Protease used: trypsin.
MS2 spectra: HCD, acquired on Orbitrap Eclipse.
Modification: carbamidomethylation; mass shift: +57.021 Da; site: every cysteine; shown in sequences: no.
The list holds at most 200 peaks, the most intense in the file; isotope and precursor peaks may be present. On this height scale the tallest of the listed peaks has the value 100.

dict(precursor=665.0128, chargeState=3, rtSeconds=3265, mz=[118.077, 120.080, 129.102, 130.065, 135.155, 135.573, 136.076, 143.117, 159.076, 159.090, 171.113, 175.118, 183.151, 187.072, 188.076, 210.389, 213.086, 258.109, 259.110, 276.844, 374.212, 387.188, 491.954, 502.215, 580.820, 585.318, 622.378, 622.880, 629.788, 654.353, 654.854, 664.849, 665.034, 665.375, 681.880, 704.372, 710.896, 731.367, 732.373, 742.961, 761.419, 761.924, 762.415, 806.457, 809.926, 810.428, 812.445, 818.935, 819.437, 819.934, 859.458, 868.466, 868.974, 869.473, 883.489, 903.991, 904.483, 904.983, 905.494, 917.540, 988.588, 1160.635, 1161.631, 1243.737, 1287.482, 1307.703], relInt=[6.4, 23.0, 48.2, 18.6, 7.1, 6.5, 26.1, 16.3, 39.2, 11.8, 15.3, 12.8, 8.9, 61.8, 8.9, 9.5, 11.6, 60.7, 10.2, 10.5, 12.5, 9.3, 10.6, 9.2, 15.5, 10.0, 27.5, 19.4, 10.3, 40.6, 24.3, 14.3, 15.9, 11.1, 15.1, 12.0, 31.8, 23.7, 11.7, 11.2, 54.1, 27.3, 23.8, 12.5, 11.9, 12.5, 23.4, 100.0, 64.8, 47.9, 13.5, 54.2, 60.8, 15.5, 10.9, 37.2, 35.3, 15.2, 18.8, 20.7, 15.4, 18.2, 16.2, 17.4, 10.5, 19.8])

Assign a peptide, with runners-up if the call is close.
* DAAVDTLFGDLKEDKVTR 0.99

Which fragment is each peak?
{"120.08": "imm(F)", "143.12": "AV-CO internal", "159.08": "a(2)", "171.11": "AV internal", "175.12": "y(1)", "187.07": "b(2)", "188.08": "b(2) isotope", "258.11": "b(3)", "259.11": "b(3) isotope", "387.19": "AVDT internal", "580.82": "y(10)^2", "654.35": "y(11)^2", "654.85": "y(11)^2 isotope", "710.90": "y(12)^2", "761.42": "y(13)^2", "761.92": "y(13)^2 isotope", "809.93": "y(14)-H2O^2", "810.43": "y(14)-H2O^2 isotope", "818.94": "y(14)^2", "819.44": "y(14)^2 isotope", "819.93": "y(14)^2 2nd isotope", "859.46": "y(15)-H2O^2", "868.47": "y(15)^2", "868.97": "y(15)^2 isotope", "869.47": "y(15)^2 2nd isotope", "903.99": "y(16)^2", "988.59": "y(8)", "1160.64": "y(10)", "1161.63": "y(10) isotope", "1307.70": "y(11)"}

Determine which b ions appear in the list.
b2 and b3.